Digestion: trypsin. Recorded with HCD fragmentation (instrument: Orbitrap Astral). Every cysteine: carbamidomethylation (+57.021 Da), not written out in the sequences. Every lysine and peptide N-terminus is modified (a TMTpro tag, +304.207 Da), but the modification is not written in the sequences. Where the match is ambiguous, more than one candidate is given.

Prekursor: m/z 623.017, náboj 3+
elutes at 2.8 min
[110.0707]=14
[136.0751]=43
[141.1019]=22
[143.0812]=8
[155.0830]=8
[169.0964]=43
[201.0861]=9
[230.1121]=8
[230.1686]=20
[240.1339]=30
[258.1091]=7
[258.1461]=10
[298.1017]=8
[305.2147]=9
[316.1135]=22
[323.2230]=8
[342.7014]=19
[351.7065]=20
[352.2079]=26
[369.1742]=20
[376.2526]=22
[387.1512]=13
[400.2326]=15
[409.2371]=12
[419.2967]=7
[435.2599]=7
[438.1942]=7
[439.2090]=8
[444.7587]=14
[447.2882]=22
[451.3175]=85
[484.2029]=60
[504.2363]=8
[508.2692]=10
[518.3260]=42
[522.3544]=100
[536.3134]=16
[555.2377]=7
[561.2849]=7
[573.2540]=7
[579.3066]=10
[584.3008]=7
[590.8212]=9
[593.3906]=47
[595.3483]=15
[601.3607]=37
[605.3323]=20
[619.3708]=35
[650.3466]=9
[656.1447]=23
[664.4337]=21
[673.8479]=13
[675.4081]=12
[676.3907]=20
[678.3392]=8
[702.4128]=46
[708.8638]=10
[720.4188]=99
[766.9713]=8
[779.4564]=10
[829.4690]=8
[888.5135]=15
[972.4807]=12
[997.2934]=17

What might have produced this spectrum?
AAATTPAAEDAAAK (99%)

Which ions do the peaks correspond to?
- int PA-CO, 141.10
- int AA, 143.08
- int PA, 169.10
- int AE, 201.09
- int PAA, 240.13
- int DAA, 258.11
- int AED-H2O, 298.10
- intact tag, 305.21
- int AED, 316.11
- int PAAE, 369.17
- b1, 376.25
- int AAED, 387.15
- a2, 419.30
- b2, 447.29
- y1, 451.32
- int PAAED, 484.20
- b3, 518.33
- y2, 522.35
- int PAAEDA, 555.24
- y3, 593.39
- b4-H2O, 601.36
- b4, 619.37
- y4, 664.43
- b5-H2O, 702.41
- b5, 720.42
- y5, 779.46
- b7, 888.51

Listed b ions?
b1, b2, b3, b4, b5 and b7.

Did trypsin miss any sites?
No site was missed.